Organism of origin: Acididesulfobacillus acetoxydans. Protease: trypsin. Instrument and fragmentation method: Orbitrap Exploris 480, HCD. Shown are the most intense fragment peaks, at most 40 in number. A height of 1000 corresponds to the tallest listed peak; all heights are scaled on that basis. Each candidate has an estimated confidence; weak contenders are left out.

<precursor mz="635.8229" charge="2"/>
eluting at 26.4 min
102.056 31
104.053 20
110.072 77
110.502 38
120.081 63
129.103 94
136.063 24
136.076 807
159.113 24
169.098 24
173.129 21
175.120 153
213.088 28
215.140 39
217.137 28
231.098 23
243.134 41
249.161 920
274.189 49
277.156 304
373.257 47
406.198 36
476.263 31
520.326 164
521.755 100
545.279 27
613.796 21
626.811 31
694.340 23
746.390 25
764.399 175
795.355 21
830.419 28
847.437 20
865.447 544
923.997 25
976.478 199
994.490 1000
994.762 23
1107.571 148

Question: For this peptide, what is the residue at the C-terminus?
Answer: Arginine, i.e. R.

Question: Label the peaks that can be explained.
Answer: imm E (102.06), imm F (120.08), imm Y (136.08), y1 (175.12), int(ET-H2O) (213.09), int(LE-CO) (215.14), int(ET) (231.10), int(LE) (243.13), a2 (249.16), y2 (274.19), b2 (277.16), y3 (373.26), b3 (406.20), y4 (520.33), y6-H2O (746.39), y6 (764.40), y7-H2O (847.44), y7 (865.45), y8-H2O (976.48), y8 (994.49), y9 (1107.57)

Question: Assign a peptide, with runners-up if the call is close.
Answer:
* YLETEDFVVR [99%]